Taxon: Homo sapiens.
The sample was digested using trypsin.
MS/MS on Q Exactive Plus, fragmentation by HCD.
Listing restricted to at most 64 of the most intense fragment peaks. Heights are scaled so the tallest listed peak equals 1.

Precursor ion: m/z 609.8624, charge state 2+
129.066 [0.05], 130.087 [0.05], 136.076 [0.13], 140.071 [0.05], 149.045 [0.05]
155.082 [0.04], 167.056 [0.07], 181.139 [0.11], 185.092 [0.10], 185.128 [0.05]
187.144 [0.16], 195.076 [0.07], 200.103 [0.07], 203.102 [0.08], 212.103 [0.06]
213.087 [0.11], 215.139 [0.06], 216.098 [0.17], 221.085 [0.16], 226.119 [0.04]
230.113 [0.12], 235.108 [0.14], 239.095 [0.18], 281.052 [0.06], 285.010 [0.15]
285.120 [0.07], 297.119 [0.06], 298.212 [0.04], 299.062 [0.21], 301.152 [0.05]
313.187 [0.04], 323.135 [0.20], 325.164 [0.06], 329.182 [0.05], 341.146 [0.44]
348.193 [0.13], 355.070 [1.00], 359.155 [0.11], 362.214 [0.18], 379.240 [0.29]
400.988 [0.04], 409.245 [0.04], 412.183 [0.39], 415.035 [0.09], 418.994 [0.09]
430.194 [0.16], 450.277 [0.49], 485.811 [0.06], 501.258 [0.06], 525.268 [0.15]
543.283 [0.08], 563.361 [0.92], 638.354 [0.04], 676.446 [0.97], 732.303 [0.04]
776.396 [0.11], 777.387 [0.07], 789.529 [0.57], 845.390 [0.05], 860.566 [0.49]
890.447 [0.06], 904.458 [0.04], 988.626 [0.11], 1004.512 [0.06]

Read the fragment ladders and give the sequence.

Neutral precursor mass: 1217.710 Da, from m/z 609.8624 at charge 2+.

y series from the C-terminal end, starting value H2O + H+ (19.018):
y1 181.139: +162.121 = R(+6.02)
y3 379.240: +198.101 = possibly P + T
y4 450.277: +71.037 = A
y5 563.361: +113.084 = L/I
y6 676.446: +113.085 = L/I
y7 789.529: +113.083 = L/I
y8 860.566: +71.037 = A
y9 988.626: +128.060 = Q
From the final y ion to the whole peptide (MH+): 230.09 = possibly E + T, or M + V

b series read N-terminus first; origin at a proton (1.007):
b 359.155: +358.148 = a gap that this step does not resolve
b 430.194: +71.039 = A
b 543.283: +113.089 = L/I

Sequence with mass gaps: [gap 230.09]QALLLA[gap 198.101]R(+6.02). L stands for leucine or isoleucine, which have the same mass.

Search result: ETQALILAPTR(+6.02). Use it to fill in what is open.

- ET: calculated 230.090, observed 230.09
- PT: calculated 198.100, observed 198.101
Calculated mass 1217.708 Da; observed 1217.710 Da.

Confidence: very high
Assignments: 181.139 -> y1, 185.128 -> internal-AL, 200.103 -> internal-QA, 203.102 -> a2, 212.103 -> internal-TQ-18, 213.087 -> b2-18, 230.113 -> internal-TQ, 298.212 -> internal-ALI, 301.152 -> internal-TQA, 313.187 -> internal-QAL, 341.146 -> b3-18, 359.155 -> b3, 362.214 -> y3-17, 379.240 -> y3, 412.183 -> b4-18, 430.194 -> b4, 450.277 -> y4, 485.811 -> y9-18^2, 525.268 -> b5-18, 543.283 -> b5, 563.361 -> y5, 638.354 -> b6-18, 676.446 -> y6, 789.529 -> y7, 860.566 -> y8, 988.626 -> y9